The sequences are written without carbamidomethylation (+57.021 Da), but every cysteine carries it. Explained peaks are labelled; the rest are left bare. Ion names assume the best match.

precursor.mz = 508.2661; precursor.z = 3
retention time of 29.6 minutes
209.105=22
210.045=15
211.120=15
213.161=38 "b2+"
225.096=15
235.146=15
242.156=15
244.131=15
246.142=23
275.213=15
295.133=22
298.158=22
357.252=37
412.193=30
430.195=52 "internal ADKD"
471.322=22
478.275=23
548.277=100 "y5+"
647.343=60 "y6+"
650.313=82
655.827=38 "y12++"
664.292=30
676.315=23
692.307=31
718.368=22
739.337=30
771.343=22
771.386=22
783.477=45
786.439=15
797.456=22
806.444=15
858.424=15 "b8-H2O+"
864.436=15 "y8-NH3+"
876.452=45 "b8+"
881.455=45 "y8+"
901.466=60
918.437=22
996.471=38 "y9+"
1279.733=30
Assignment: IVADKDYAVTANSR
ID confidence: 90%
Modifications: none; Molecular formula: C65H107N19O23; Monoisotopic mass: 1521.7787 Da; Error: -1.5 ppm; Explained intensity: 36%; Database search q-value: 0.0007; Measured neutral mass: 1521.776 Da; Residues the ladder does not order: I1-V2, A3-K5, Y7-A8, T10-R14

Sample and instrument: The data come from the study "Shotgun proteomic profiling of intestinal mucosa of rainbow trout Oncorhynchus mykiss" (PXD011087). The sample analysed here came from Oncorhynchus mykiss. Sample details: material: posterior intestinal mucosa; treatment: Yersinia ruckeri biotype 1 (CSF007-82) bath exposure; time: 3 days post exposure; extract: FASP tryptic digest. Protein digestion was performed with trypsin. Data were collected on TripleTOF 5600.